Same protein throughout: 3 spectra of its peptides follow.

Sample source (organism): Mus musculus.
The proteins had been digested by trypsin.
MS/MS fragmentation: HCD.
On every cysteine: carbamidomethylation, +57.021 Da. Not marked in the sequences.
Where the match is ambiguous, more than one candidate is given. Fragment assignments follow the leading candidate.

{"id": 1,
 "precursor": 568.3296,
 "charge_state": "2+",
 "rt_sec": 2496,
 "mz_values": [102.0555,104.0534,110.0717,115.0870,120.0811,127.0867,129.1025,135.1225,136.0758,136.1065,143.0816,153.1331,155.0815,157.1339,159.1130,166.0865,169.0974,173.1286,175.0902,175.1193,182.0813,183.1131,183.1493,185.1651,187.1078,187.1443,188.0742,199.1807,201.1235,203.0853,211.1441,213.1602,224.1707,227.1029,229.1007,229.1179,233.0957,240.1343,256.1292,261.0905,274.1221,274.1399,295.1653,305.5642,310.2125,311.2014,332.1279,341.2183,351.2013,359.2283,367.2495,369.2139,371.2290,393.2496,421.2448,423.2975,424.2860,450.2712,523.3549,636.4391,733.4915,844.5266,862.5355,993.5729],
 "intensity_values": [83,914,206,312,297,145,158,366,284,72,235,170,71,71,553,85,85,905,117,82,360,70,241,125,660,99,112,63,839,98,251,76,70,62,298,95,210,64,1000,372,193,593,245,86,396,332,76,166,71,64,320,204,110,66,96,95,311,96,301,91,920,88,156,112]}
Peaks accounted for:
- 153.13: y1 +K(+6)
- 224.17: y2 +A
- 311.20: y3 +S
- 424.29: y4 +I
- 523.35: y5 +V
- 636.44: y6 +I
- 733.49: y7 +P
- 367.25: y7^2+
- 862.54: y8 +E
- 993.57: y9 +M
- 143.08: b2 +AA
- 274.12: b3 +M
- 135.12: y1-H2O
- 136.11: y1-NH3
- 310.21: y6-NH3^2+
- 844.53: y8-H2O
- 115.09: a2
- 332.13: int AME
- 371.23: int VISA
- 423.30: int PIVI
- 102.06: imm E
- 104.05: imm M
Top hit: AAMEPIVISAK(+6) (prob. 99%)

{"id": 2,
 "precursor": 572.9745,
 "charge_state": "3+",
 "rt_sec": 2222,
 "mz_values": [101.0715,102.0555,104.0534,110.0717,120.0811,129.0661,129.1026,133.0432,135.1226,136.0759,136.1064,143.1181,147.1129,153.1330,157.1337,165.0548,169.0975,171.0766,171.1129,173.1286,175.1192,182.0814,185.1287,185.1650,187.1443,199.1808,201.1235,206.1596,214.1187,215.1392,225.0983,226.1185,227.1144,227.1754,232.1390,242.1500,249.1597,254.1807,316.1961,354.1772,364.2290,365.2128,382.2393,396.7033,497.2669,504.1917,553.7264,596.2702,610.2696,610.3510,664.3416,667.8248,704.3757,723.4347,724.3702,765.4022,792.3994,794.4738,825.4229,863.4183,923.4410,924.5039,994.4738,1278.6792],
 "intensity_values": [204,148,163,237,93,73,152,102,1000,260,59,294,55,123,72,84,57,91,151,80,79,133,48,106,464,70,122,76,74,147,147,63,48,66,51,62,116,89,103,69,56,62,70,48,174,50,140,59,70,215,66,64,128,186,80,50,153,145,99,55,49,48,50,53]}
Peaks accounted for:
- 153.13: y1 +K(+6)
- 254.18: y2 +T
- 382.24: y3 +Q
- 497.27: y4 +D
- 610.35: y5 +L
- 723.43: y6 +L
- 794.47: y7 +A
- 1278.68: y11
- 215.14: b2 +TL
- 664.34: b6
- 792.40: b7 +Q
- 396.70: b7^2+
- 923.44: b8 +M
- 994.47: b9 +A
- 135.12: y1-H2O
- 136.11: y1-NH3
- 364.23: y3-H2O
- 365.21: y3-NH3
- 187.14: a2
- 354.18: int PQQ
- 101.07: imm Q
- 104.05: imm M
- 110.07: imm H
Top hit: TLSHPQQMALLDQTK(+6) (prob. 99%)

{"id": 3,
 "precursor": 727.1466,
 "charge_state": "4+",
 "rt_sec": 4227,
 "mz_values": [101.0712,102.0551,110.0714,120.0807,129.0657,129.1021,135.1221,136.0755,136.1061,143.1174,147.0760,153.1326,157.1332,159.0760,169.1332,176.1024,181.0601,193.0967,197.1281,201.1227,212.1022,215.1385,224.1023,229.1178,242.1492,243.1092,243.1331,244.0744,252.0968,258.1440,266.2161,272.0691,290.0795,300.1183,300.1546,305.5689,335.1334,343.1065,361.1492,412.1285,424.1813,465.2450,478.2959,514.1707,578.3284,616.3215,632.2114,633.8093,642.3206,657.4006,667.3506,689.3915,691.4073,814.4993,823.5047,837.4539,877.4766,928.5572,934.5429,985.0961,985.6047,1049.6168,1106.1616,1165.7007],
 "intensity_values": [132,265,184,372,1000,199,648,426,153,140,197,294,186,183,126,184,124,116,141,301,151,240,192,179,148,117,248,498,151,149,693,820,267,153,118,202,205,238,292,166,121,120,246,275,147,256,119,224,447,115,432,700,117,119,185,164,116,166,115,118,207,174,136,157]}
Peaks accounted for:
- 153.13: y1 +K(+6)
- 266.22: y2 +L
- 478.30: y4 +PD
- 689.39: y6 +PN
- 823.50: y7 +K(+6)
- 1165.70: y10 +TLQ
- 814.50: y14^2+
- 928.56: y16^2+ +LD
- 985.10: y17^2+ +L
- 1049.62: y18^2+ +E
- 1106.16: y19^2+ +L
- 290.08: b2 +EC
- 135.12: y1-H2O
- 136.11: y1-NH3
- 934.54: y8-NH3
- 272.07: b2-H2O
- 343.11: b3-H2O
- 514.17: b5-H2O
- 102.06: a1
- 243.11: int ANG
- 335.13: int NGY
- 424.18: int PNPD
- 465.25: int LDHV
- 101.07: imm Q
- 110.07: imm H
- 136.08: imm Y
- 985.60: y17^2+ isotope
Top hit: ECANGYLELLDHVLLTLQK(+6)PNPDLK(+6) (prob. 99%)

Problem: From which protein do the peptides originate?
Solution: Talin-1 (Tln1, P26039).